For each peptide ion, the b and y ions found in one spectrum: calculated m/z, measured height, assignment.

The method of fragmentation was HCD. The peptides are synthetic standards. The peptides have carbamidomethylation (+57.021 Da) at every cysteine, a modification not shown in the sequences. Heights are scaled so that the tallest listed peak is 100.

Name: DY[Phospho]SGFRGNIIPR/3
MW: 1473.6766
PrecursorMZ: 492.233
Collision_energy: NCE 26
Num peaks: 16
175.12 1 y1
272.17 10 y2
359.06 20 b2
385.26 5 y3
403.65 2 b6++
413.26 3 y7++
446.10 3 b3
486.79 5 y8++
489.18 2 b8++
498.34 3 y4
515.30 29 y9++
545.72 2 b9++
558.82 100 y10++
669.40 2 y6
680.33 9 y11++
977.35 2 b8

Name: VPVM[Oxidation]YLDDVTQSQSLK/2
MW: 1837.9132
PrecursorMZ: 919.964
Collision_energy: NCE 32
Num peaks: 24
147.11 29 y1
197.13 100 b2
260.20 14 y2
296.20 23 b3
347.23 31 y3
443.23 36 b4
475.29 16 y4
562.32 42 y5
606.30 14 b5
690.38 22 y6
719.38 7 b6
772.37 6 y13++
791.43 54 y7
834.41 7 b7
870.43 30 y15++
890.49 25 y8
949.43 29 b8
1005.52 33 y9
1048.50 13 b9
1120.55 82 y10
1233.63 56 y11
1396.70 51 y12
1543.73 21 y13
1642.80 11 y14

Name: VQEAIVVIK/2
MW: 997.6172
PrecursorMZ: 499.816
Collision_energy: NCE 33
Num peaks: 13
147.11 56 y1
228.13 48 b2
260.20 51 y2
357.18 8 b3
359.27 35 y3
428.21 5 b4
458.33 31 y4
541.30 4 b5
571.42 9 y5
640.37 6 b6
642.45 36 y6
771.50 100 y7
899.56 13 y8

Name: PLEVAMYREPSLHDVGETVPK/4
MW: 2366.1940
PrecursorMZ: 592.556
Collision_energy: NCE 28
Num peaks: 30
147.11 16 y1
211.14 38 b2
244.17 100 y2
340.19 12 b3
439.26 4 b4
444.28 3 y4
491.25 16 y9++
508.59 13 b13+++
545.27 7 b9++
546.94 30 b14+++
579.96 10 b15+++
630.35 16 y6
637.32 8 b11++
639.84 13 y12++
641.98 10 b17+++
643.66 10 y17+++
675.66 18 b18+++
676.68 29 y18+++
719.69 78 y19+++
729.41 17 y7
757.39 48 y20+++
762.39 3 b13++
819.90 4 b14++
844.44 26 y8
960.50 3 b8
962.47 6 b17++
964.98 11 y17++
981.50 3 y9
1012.99 9 b18++
1014.51 9 y18++

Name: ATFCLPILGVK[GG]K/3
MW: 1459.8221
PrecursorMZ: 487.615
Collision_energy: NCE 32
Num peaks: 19
147.11 5 y1
173.09 15 b2
244.66 4 y3++
273.17 2 y4++
320.16 1 b3
329.72 7 y5++
389.25 43 y2
434.78 14 y7++
480.19 9 b4
488.32 33 y3
491.33 3 y8++
545.34 100 y4
593.28 28 b5
658.42 84 y5
690.33 23 b6
771.51 11 y6
803.41 13 b7
868.56 51 y7
981.65 8 y8

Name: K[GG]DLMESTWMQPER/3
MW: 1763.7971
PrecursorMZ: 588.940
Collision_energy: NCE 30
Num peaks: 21
175.12 18 y1
201.11 6 y3++
304.16 3 y2
330.66 6 y5++
358.17 7 b2
366.17 1 b5++
401.21 85 y3
423.70 5 y6++
471.26 10 b3
529.27 68 y4
553.25 2 b8++
602.30 14 b4
660.31 100 y5
731.34 17 b5
818.37 9 b6
846.39 38 y6
919.42 28 b7
947.44 5 y7
1034.47 4 y8
1105.50 12 b8
1236.54 3 b9